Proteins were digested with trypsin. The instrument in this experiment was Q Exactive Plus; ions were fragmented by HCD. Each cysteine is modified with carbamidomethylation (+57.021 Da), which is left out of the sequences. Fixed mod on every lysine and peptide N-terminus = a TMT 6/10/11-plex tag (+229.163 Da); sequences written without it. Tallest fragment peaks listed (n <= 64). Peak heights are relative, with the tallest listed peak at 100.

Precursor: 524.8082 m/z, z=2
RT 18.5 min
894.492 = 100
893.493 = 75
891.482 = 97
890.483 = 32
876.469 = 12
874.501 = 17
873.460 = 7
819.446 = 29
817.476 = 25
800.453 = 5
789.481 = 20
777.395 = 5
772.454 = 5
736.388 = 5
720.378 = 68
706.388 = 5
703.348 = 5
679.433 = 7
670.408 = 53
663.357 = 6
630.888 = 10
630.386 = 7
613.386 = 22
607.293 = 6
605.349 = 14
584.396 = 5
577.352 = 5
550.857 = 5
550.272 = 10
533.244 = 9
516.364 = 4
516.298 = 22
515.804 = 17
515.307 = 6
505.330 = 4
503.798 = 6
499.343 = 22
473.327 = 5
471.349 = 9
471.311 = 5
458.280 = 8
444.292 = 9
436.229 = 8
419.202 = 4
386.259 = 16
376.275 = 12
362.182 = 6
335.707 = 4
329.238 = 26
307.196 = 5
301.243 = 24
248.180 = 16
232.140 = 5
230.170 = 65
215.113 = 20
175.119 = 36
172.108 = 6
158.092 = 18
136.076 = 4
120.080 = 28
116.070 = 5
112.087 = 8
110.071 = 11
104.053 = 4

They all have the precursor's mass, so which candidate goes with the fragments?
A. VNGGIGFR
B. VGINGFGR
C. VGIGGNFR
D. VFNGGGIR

(B)

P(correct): 0.99
Assigned peaks: 175.119 y1 +R; 232.140 y2 +G; 436.229 y4 +GF; 550.272 y5 +N; 663.357 y6 +I; 720.378 y7 +G; 329.238 b1 +V; 386.259 b2 +G; 499.343 b3 +I; 613.386 b4 +N; 670.408 b5 +G; 817.476 b6 +F; 874.501 b7 +G; 158.092 y1-NH3; 215.113 y2-NH3; 362.182 y3-NH3; 419.202 y4-NH3; 533.244 y5-NH3; 703.348 y7-NH3; 800.453 b6-NH3; 301.243 a1; 471.349 a3; 789.481 a6; 515.804 precursor-H2O++; 516.298 precursor-NH3++; 112.087 R-NH3 immonium; 120.080 F immonium; 230.170 cleaved tag